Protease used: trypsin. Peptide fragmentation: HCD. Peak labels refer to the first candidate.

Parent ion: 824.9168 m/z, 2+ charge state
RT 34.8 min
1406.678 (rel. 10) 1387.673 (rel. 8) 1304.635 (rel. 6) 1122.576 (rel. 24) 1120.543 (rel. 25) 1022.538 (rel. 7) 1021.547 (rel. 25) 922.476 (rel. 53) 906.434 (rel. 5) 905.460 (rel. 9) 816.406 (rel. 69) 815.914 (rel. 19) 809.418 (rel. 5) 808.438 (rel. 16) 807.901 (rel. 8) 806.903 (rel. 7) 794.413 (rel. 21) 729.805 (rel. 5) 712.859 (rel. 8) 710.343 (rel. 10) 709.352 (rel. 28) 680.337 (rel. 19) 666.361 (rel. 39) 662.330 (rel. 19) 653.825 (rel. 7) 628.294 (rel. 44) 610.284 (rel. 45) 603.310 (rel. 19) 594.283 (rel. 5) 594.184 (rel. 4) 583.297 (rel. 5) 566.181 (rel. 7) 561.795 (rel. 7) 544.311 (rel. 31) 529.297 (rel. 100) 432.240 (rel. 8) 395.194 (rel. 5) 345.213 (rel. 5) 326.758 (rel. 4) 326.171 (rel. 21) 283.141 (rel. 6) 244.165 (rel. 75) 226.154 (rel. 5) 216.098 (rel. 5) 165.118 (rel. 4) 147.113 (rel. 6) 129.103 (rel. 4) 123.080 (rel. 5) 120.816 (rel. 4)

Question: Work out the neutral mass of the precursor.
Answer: The m/z less the proton mass (1.00728), all multiplied by 2, is 1647.819 Da.

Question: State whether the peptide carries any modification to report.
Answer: Yes, cyclisation to pyroglutamate on the N-terminus.

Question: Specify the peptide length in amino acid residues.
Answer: Number of residues: 15.

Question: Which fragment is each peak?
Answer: 147.113 -> y1 +K, 244.165 -> y2 +P, 345.213 -> y3 +T, 432.240 -> y4 +S, 529.297 -> y5 +P, 666.361 -> y6 +H, 794.413 -> y7 +Q, 922.476 -> y8 +Q, 1021.547 -> y9 +V, 1122.576 -> y10 +T, 561.795 -> y10²⁺, 662.330 -> y12²⁺ +SN, 712.859 -> y13²⁺ +T, 326.171 -> b3 +(-17.03)-QLT, 628.294 -> b6 +SNT, 1120.543 -> b10, 1304.635 -> b12 +PS, 129.103 -> y1-H2O, 226.154 -> y2-H2O, 905.460 -> y8-NH3, 653.825 -> y12-NH3²⁺, 1406.678 -> y13-H2O, 395.194 -> b4-H2O, 610.284 -> b6-H2O, 709.352 -> b7-H2O, 710.343 -> b7-NH3, 1387.673 -> b13-H2O, 815.914 -> p-H2O²⁺, 816.406 -> p-NH3²⁺, 216.098 -> internal NT

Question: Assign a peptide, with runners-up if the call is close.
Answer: (-17.03)-QLTSNTVQQHPSTPK (99%)

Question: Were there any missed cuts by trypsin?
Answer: No site was missed.

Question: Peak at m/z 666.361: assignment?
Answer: Identity of m/z 666.361: y6 - the last 6 residues (HPSTPK), charge 1+.